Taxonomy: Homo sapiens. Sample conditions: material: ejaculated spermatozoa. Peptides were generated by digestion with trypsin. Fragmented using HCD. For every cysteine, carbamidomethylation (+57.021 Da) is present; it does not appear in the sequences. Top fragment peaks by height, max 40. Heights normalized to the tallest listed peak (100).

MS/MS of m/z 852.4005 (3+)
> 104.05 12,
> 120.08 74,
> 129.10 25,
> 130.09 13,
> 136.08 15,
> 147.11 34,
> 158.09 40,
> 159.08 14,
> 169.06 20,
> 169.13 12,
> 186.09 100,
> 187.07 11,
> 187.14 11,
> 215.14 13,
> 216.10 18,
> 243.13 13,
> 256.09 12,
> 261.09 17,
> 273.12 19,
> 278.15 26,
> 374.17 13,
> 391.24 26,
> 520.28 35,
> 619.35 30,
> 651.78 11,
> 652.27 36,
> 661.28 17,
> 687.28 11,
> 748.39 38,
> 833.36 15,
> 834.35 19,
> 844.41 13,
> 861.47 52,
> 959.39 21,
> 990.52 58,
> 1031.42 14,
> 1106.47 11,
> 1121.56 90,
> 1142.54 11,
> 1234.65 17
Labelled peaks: 186.09 b_2 | 1121.56 y_9 | 120.08 F immonium | 990.52 y_8 | 861.47 y_7 | 158.09 a_2 | 748.39 y_6 | 652.27 b_12-H2O^2 | 520.28 y_4 | 147.11 y_1 | 619.35 y_5 | 278.15 y_2 | 391.24 y_3 | 129.10 y_1-H2O | 959.39 b_9 | 169.06 b_2-NH3 | 273.12 b_3 | 216.10 int NT | 1234.65 y_10 | 661.28 b_12^2 | 261.09 int ME | 159.08 int AS | 130.09 y_1-NH3 | 374.17 int LME | 243.13 int EL | 215.14 int TL | 256.09 b_3-NH3 | 104.05 M immonium | 687.28 int PN[Deamidated]KDCA | 1106.47 b_10 | 187.14 int TL-CO
Proposed sequence: NASPN[Deamidated]KDCAFNTLMELEVELMK
Probability correct: 90%
Also possible: N[Deamidated]ASPNKDCAFNTLMELEVELMK (prob. 5%)
Localization is not certain.
Formula: C108H175N27O38S3 | Precursor mass error: +1.7 ppm | Share of listed intensity explained: 88% | Order taken from the database: N1-A2, P4-A9, N11-T12